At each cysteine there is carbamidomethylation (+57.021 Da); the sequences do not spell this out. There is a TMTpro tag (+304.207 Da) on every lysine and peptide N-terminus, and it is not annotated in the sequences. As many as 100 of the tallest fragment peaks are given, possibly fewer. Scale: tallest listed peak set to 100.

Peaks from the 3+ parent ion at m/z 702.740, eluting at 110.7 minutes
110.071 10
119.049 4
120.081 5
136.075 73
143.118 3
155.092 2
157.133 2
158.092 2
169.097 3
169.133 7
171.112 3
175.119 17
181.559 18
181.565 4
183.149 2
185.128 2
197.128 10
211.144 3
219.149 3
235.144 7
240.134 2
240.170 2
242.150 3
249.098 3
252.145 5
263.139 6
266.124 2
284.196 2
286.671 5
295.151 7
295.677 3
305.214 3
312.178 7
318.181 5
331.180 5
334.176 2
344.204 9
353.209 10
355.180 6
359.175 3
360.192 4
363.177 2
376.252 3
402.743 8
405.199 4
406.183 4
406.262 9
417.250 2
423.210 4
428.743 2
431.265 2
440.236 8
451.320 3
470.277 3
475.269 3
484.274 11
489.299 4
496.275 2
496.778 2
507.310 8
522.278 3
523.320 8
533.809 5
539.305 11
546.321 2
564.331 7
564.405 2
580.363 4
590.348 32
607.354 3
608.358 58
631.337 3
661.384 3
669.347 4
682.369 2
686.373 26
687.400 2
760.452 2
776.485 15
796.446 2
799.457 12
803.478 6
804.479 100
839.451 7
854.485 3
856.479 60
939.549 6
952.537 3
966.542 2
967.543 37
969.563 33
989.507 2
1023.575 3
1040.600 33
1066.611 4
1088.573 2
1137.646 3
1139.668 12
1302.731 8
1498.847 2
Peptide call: TTTPVYVALGIFVQHR
Reliability: 99%
PTMs: only the fixed ones
Theoretical neutral mass: 2105.1958 Da
Explained intensity: 79%
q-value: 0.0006
Source protein: 5'-AMP-activated protein kinase subunit gamma-1 (PRKAG1, P54619)
Order not fixed by the main ion series: P4-V5
Labelled peaks: {"H immonium": 110.071, "F immonium": 120.081, "Y immonium": 136.075, "int(VA-CO)": 143.118, "int(AL-CO)": 157.133, "y1-NH3+": 158.092, "int(PV-CO)": 169.133, "int(VA)": 171.112, "y1+": 175.119, "int(AL)": 185.128, "int(PV)": 197.128, "int(VY-CO)": 235.144, "int(ALG)": 242.150, "int(VY)": 263.139, "int(QH)": 266.124, "int(VAL)": 284.196, "y2-NH3+": 295.151, "cleaved tag": 305.214, "y2+": 312.178, "int(GIF)": 318.181, "int(YVA)": 334.176, "int(PVY)": 360.192, "b1+": 406.262, "int(GIFV)": 417.250, "y3-NH3+": 423.210, "y7++": 428.743, "int(LGIF)": 431.265, "y3+": 440.236, "b2-H2O+": 489.299, "b2+": 507.310, "y4-NH3+": 522.278, "y4+": 539.305, "a3+": 580.363, "b3-H2O+": 590.348, "b3+": 608.358, "y5-NH3+": 669.347, "y5+": 686.373, "b4-H2O+": 687.400, "a5+": 776.485, "y6+": 799.457, "b5+": 804.479, "y7-NH3+": 839.451, "y7+": 856.479, "a6+": 939.549, "y8-NH3+": 952.537, "b15++": 966.542, "b6+": 967.543, "y8+": 969.563, "y9-NH3+": 1023.575, "y9+": 1040.600, "b7+": 1066.611, "b8+": 1137.646, "y10+": 1139.668, "y11+": 1302.731, "y13+": 1498.847}

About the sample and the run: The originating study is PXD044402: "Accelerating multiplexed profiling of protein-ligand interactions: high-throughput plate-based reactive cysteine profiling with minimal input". Organism(s): Homo sapiens. Conditions of this sample: strain: HEK293T; material: cell lysate; extract: DBIA-labelled cysteine peptides, streptavidin enrichment. Protein cleavage by trypsin. Instrument: Orbitrap Eclipse, HCD.